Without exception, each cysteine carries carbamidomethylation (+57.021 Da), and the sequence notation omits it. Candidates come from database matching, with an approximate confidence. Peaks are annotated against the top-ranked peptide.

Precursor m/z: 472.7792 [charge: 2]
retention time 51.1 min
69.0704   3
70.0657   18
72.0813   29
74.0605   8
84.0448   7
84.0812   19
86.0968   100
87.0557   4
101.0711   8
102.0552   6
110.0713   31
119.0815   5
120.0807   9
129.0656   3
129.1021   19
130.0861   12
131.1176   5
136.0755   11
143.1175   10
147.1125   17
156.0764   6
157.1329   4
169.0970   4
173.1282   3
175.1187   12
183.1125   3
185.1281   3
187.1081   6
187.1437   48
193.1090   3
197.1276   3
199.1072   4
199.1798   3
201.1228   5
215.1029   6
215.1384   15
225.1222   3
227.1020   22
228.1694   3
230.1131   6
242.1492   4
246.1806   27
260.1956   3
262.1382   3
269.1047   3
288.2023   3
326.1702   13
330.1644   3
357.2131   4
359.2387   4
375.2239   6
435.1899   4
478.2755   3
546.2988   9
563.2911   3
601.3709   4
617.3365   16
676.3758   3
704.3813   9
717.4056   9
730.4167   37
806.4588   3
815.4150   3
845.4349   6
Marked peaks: 86.10 immonium L/I, 187.14 a2, 730.42 y7, 617.34 y6, 215.14 b2, 175.12 y1, 546.30 y5, 74.06 a1, 87.06 immonium N, 288.20 y2, 197.13 b2-H2O
Proposed sequence: TILANGSLR
Assignment confidence: near certain, 99%
Close rivals: n/a
Mods: none
Formula: C40H73N13O13
Calculated mass: 943.5451 Da
Mass error: -1.3 ppm
Matched intensity: 38%
Backbone bonds with an ion: 5 of 8
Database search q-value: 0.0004
From protein: Translation initiation factor eIF2B subunit beta (Eif2b2, Q99LD9)
Taxon: Mus musculus

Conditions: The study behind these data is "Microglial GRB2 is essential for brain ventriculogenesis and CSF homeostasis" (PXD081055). The sample was obtained from Mus musculus. The protein sample was treated with trypsin for digestion. Instrument: Q Exactive Plus, HCD.